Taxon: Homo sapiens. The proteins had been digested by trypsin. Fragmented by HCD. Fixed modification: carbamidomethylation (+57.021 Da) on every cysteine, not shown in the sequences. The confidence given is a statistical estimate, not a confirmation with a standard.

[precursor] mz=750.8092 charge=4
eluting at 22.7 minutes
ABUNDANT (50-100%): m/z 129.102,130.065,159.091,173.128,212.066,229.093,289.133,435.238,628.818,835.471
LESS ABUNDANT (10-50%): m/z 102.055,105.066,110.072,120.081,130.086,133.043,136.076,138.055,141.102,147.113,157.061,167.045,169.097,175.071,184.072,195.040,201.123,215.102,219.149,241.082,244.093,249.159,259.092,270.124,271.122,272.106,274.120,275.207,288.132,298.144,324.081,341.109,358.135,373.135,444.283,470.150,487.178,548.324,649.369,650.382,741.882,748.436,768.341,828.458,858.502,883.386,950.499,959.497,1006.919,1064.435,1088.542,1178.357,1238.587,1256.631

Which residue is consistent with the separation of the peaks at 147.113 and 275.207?
The gap amounts to 128.094; the matching residue is lysine (K) at residue mass 128.095.

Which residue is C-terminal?
Lysine, symbol K.

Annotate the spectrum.
129.10 (y1-H2O); 173.13 (internal TV-CO); 435.24 (y3); 159.09 (W immonium); 229.09 (b2); 835.47 (y7); 289.13 (internal CK); 212.07 (b2-NH3); 133.04 (C(cam) immonium); 649.37 (y5); 358.14 (b3); 341.11 (b3-NH3); 147.11 (y1); 110.07 (H immonium); 275.21 (y2); 950.50 (y8); 548.32 (y4); 1064.44 (y17++); 487.18 (b4); 201.12 (internal TV); 288.13 (internal WT); 883.39 (y14++); 130.09 (y1-NH3); 102.06 (E immonium); 470.15 (b4-NH3); 1006.92 (y16++); 270.12 (internal WT-H2O); 1238.59 (y10); 768.34 (y12++); 748.44 (y6); 373.14 (internal NEE); 244.09 (internal NE); 215.10 (internal VD); 241.08 (internal EE-H2O); 259.09 (internal EE); 274.12 (internal IC)

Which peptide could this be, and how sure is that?
NNEEWTVDSCTECHCQN(deam)SVTICKK
Probability: 95%

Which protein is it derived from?
Thrombospondin-1 (THBS1, P07996), residues 327 to 350.

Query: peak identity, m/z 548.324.
The identity of the m/z 548.324 peak is y4: the last 4 residues (ICKK), charge 1+.

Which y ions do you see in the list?
y1, y2, y3, y4, y5, y6, y7, y8, y10, y12, y14, y16 and y17.